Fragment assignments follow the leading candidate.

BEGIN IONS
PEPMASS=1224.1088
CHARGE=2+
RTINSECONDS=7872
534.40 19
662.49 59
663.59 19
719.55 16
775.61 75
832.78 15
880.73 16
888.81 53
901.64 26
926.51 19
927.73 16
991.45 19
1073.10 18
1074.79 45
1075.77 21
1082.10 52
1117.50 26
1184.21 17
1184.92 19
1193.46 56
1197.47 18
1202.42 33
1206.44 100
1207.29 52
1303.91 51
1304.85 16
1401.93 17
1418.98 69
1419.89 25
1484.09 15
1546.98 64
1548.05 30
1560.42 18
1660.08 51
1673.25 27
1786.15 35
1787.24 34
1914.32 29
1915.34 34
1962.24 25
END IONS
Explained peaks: 775.61 = y6, 1418.98 = y11, 1546.98 = y12, 662.49 = y5, 888.81 = y7, 1303.91 = y10, 1660.08 = y13, 1074.79 = y8, 1786.15 = b16, 1787.24 = b16 13C, 1915.34 = b17 13C, 1548.05 = y12 13C, 1914.32 = b17, 1673.25 = b15, 1117.50 = y19^2, 901.64 = b9, 1419.89 = y11 13C, 1962.24 = y16, 1075.77 = y8 13C, 1184.92 = y9-H2O, 663.59 = y5 13C, 534.40 = y4, 1401.93 = y11-NH3, 1304.85 = y10 13C
Rank 1: DVASLSSQLQDTQE[+57.0215]LLQEETR
Confidence in the match: 0.40
Alternative assignments: other 0.60
Neutral mass: 2446.203 Da

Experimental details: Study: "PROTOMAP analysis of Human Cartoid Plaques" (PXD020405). Sample: Homo sapiens. 100 µg protein extract separated on 10% SDS-PAGE; each lane cut into 22 bands, in-gel trypsin digestion; label-free LC-MS/MS on LTQ or LTQ Orbitrap Velos. Conditions of this sample: material: carotid atherosclerotic plaque tissue; clinical group: carotid atherosclerosis; method: SDS-PAGE in-gel tryptic digest, label-free LC-MS/MS; fraction: gel band 1. Proteins were digested with trypsin. Frag. method: CID. Fragment tolerance: 0.5 m/z.